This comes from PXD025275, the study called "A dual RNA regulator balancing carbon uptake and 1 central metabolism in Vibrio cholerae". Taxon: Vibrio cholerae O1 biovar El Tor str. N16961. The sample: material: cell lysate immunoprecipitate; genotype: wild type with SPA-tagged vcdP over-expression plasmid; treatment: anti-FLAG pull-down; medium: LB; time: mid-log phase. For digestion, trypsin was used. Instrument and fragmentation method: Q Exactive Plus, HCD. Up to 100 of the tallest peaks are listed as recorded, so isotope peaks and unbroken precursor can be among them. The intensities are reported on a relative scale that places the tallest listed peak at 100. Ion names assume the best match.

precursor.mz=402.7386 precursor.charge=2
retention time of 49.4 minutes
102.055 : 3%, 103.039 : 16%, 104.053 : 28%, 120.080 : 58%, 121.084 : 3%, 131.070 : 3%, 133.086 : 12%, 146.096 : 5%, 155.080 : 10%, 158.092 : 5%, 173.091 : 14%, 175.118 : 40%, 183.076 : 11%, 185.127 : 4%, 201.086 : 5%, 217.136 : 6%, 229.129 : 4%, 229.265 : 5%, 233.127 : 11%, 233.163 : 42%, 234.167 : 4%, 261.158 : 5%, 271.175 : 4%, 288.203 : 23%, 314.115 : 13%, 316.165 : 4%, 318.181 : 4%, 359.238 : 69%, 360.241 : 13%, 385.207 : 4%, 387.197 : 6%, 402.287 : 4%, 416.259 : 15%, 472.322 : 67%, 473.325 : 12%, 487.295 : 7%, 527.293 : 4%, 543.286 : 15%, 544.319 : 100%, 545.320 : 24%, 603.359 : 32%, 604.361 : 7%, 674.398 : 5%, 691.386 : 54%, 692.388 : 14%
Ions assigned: 175.118 y1 +R, 359.238 y3 +LA, 416.259 y4 +G, 487.295 y5 +A, 544.319 y6 +G, 691.386 y7 +F, 261.158 b2 +IF, 318.181 b3 +G, 158.092 y1-NH3, 229.129 y2-NH3, 527.293 y6-NH3, 233.163 a2, 185.127 internal LA, 120.080 F immonium, 121.084 F immonium isotope, 234.167 a2 isotope, 360.241 y3 isotope, 545.320 y6 isotope, 692.388 y7 isotope
Likeliest peptide: IFGAGLAR
Confidence: high, 99%
PTMs: none
Molecular formula: C37H61N11O9
Share of listed intensity explained: 59%
Bonds covered: 6 of 7
Protein match: Probable queuosine precursor transporter (VC_2706, Q9KNM6)
Position in protein: 62-69
Organism: Vibrio cholerae
Neutral mass: 803.463 Da
Stretches of unproven order: L6-A7